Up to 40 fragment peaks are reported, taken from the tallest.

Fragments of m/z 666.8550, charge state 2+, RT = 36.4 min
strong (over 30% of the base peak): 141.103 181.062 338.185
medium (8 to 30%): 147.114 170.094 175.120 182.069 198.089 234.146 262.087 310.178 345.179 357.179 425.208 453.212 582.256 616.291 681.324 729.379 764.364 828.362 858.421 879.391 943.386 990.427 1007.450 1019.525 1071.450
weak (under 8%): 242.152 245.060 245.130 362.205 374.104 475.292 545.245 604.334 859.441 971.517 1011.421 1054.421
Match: K(cam)QC(cam)AAIEIQSK [70%]; anything else [30%]
Precursor neutral mass: 1331.695 Da
Marked peaks:
y1 147.114
y2 234.146
y3-NH3 345.179
y3 362.205
y4 475.292
y5 604.334
b5 616.291
b6 729.379
b7 858.421
y9 1019.525

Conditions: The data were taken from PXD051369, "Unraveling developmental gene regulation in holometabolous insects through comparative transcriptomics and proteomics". Species: Bombyx mori. Developmental time course of the silkworm Bombyx mori covering egg, larval, pupal and adult stages, profiled by paired proteomics and 3' RNA-seq from the same whole-animal samples. Five pooled replicates per timepoint were measured by label-free single-shot proteomics to characterise stage-specific protein dynamics and compare them with transcripts and with Drosophila melanogaster. The sample: material: whole animal; time: egg, freshly laid (white); stage: egg. Digestion protease: trypsin. These are HCD spectra acquired on Orbitrap Exploris 480.